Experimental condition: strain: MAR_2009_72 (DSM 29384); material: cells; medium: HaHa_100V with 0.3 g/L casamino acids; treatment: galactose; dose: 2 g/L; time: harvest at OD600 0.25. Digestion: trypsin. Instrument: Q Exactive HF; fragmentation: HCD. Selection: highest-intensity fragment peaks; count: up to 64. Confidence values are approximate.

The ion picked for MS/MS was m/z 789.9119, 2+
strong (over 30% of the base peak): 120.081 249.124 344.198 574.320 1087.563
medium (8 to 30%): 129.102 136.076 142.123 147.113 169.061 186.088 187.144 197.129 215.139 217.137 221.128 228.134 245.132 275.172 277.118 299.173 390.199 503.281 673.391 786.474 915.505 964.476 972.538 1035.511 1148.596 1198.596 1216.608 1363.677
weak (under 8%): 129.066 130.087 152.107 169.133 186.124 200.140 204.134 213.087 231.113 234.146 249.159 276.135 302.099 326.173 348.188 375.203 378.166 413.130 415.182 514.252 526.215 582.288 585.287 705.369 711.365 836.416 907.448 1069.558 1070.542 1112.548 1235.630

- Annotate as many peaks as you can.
  344.20 is b3; 245.13 is b2; 1148.60 is y12; 129.10 is y1-18; 217.14 is a2; 964.48 is y10; 1035.51 is y11; 147.11 is y1; 1235.63 is y13; 186.12 is y2-18; 130.09 is y1-17; 907.45 is y9; 204.13 is y2; 836.42 is y8; 705.37 is y7

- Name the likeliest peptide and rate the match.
  MLVSLAGAMSTAELGK [very high, 99%]

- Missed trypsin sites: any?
  No missed cleavages.

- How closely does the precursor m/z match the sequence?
  Theoretical m/z 789.9151; mass error -4.1 ppm.

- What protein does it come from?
  Homospermidine synthase (Spermidine-specific) (SAMN05192545_3116, A0ABY0UVL1, Maribacter dokdonensis), residues 41 to 56 (shared; other genes: 3).